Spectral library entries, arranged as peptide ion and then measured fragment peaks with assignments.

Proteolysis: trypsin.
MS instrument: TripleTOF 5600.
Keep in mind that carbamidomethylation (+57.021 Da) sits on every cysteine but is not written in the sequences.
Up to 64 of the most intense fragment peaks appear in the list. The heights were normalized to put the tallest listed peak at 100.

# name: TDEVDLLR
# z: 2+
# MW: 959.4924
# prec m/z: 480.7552
mass/charge;Relative intensity;ion
102.0566;7;E immonium
112.0892;5;
129.0679;12;
129.1067;8;
130.0575;5;
147.1125;6;
156.1087;8;
158.0928;8;y1-NH3
171.0772;21;
175.1218;17;y1
183.1103;7;
189.0851;17;a2
199.0758;8;
201.1213;6;
215.1389;16;
217.0829;34;b2
229.1147;12;
245.0777;11;int(DE)
258.1404;10;
271.1718;12;y2-NH3
276.1537;11;
288.2073;12;y2
326.1384;12;int(DEV-H2O)
344.1464;8;int(DEV)
346.1251;16;b3
384.2669;6;y3-NH3
391.1814;10;
399.1915;7;
401.2906;51;y3
421.2413;10;
439.2557;6;
459.1820;7;
499.2944;5;y4-NH3
504.2672;15;
516.3145;66;y4
554.2914;3;
571.3392;4;
605.3134;32;
615.3860;63;y5
625.3514;2;
685.3624;2;
709.4009;2;
718.3938;19;
726.4105;18;y6-H2O
744.4235;100;y6
745.4094;2;
745.4518;2;
746.3577;2;
841.4641;3;
859.4543;24;y7
1125.7273;1;
1185.5765;1;
1429.5339;1;
Conf.: high